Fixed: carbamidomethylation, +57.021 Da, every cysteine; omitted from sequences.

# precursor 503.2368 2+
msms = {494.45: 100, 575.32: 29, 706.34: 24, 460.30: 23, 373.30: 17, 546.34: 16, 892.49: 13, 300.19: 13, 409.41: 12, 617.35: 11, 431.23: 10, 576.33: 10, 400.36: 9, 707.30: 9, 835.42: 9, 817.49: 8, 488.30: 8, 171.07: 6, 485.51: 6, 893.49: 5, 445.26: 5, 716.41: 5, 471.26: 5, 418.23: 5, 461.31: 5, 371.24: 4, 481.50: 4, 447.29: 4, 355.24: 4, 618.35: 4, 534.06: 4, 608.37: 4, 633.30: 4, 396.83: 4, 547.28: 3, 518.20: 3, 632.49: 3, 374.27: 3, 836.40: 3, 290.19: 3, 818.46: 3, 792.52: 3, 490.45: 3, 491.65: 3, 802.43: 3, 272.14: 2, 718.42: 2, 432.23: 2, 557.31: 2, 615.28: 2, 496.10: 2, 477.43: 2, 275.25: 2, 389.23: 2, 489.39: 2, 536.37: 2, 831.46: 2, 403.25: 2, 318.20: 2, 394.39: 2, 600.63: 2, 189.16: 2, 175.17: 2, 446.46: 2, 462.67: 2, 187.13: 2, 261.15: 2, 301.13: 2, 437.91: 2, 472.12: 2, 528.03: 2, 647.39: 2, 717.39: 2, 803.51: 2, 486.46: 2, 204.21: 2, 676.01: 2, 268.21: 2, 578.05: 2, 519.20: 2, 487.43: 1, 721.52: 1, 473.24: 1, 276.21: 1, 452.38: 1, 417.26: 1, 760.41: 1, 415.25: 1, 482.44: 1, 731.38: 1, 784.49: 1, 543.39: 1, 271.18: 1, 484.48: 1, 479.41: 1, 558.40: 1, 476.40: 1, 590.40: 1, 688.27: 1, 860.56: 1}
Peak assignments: 373.30 = y3 +PTR, 460.30 = y4 +S, 575.32 = y5 +D, 706.34 = y6 +M, 835.42 = y7 +E, 418.23 = y7²⁺, 892.49 = y8 +G, 171.07 = b2 +LG, 300.19 = b3 +E, 431.23 = b4 +M, 546.34 = b5 +D, 633.30 = b6 +S, 355.24 = y3-H2O, 557.31 = y5-H2O, 817.49 = y7-H2O, 409.41 = y7-H2O²⁺, 615.28 = b6-H2O, 272.14 = a3, 494.45 = precursor-H2O²⁺, 374.27 = y3 iso1, 432.23 = b4 iso1, 461.31 = y4 iso1, 547.28 = b5 iso1, 576.33 = y5 iso1, 707.30 = y6 iso1, 836.40 = y7 iso1, 893.49 = y8 iso1
Match: LGEMDSPTR
Confidence: high
PTMs: none
Formula: C40H68N12O16S
Theoretical neutral mass: 1004.4597 Da
Error: -0.6 ppm
Intensity explained: 65%
Bonds covered: 6 of 8
Neutral mass: 1004.459 Da
Order not shown by the fragments: P7-R9

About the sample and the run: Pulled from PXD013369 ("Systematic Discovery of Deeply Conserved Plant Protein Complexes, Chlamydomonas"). The sample derives from Chlamydomonas reinhardtii. Sample conditions: run type: fraction series; strain: UTEX 2337 (cell wall-less); material: whole cells; extract: nuclear extract (CelLytic PN kit); method: size exclusion fractionation (BioSep-SEC-s4000), Orbitrap Fusion; fraction: 27. Proteolysis: trypsin. The fragment scans are low resolution (about ±0.5 m/z).